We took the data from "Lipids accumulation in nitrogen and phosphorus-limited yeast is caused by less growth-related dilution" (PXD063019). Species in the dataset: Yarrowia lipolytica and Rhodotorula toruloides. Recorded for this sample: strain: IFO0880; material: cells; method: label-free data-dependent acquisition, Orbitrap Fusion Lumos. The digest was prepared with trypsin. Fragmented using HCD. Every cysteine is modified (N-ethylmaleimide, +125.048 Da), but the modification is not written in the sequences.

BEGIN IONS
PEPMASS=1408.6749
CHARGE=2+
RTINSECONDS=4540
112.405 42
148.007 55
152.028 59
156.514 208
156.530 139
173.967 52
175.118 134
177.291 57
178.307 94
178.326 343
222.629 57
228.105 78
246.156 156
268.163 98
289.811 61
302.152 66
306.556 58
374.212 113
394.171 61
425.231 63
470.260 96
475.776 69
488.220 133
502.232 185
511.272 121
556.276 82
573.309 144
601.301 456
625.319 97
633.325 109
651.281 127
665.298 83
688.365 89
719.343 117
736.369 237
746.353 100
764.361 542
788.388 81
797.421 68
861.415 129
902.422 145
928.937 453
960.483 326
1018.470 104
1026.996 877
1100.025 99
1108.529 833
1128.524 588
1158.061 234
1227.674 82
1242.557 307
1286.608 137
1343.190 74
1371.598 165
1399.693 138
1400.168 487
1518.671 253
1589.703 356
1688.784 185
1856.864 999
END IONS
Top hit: MLGAEVYPVPAVAFENPENYNHQAR
Confidence in the match: 0.99
Chemical formula: C126H186N34O38S | Theoretical neutral mass: 2815.3388 Da | Precursor mass error: -1.3 ppm | Matched intensity: 77% | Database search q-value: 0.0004 | Order taken from the database: M1-L2, A4-E5, P10-A11, P17-E18, N19-Y20
Peaks accounted for:
175.118  y1
246.156  y2
268.163  internal VPA
302.152  b3
374.212  y3
502.232  b5
511.272  y4
573.309  a6
601.301  b6
625.319  y5
736.369  a7
746.353  b7-18
764.361  b7
861.415  b8
902.422  y7
928.937  y16^2
960.483  b9
1018.470  y18-17^2
1026.996  y18^2
1100.025  y19-17^2
1108.529  y19^2
1128.524  y9
1158.061  y20^2
1242.557  y10
1286.608  y23^2
1371.598  y11
1400.168  precursor-17^2
1518.671  y12
1589.703  y13
1688.784  y14
1856.864  y16